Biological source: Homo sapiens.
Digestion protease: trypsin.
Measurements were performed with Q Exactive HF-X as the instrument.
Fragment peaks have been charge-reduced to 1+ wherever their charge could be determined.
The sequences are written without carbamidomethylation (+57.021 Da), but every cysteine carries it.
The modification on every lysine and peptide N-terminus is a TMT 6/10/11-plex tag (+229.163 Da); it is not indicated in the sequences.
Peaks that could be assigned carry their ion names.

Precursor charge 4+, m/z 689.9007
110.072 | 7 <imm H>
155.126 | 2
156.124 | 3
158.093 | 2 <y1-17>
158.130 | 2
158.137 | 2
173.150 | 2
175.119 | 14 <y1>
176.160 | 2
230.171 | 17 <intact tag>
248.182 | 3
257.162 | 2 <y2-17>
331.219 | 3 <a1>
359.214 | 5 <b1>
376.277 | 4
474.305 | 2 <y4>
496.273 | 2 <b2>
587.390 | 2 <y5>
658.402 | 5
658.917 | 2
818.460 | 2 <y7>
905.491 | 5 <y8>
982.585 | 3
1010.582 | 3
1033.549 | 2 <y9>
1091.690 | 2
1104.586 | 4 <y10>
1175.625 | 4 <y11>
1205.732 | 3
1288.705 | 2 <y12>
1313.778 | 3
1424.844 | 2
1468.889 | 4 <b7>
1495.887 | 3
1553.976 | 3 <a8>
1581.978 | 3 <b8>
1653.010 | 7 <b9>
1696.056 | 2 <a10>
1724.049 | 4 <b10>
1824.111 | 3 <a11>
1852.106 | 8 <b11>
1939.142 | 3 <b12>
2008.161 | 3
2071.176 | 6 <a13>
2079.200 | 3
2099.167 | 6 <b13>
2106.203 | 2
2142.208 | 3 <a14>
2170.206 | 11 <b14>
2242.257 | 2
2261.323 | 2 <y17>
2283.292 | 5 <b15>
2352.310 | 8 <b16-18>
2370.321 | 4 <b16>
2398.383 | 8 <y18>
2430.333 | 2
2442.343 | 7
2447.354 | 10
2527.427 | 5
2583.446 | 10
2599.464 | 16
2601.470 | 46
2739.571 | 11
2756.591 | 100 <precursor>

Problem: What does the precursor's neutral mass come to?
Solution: 2755.574 Da, obtained as 4 × (m/z − 1.00728).

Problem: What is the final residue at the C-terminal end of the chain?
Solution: R, arginine.

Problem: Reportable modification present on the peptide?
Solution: No, none to report.

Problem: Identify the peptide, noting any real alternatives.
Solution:
1. EHGSNKKLAAQSCALSLVR (0.99)

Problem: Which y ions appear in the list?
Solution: y1, y4, y5, y7, y8, y9, y10, y11, y12, y17 and y18.

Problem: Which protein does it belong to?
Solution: ATP-dependent RNA helicase A (DHX9, Q08211), residues 230 to 248.

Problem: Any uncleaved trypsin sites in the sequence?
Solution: Cleavage was missed after K6 and K7, for a total of 2.

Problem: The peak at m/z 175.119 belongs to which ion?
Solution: At m/z 175.119: y1, corresponding to the last residue (R), charge 1+.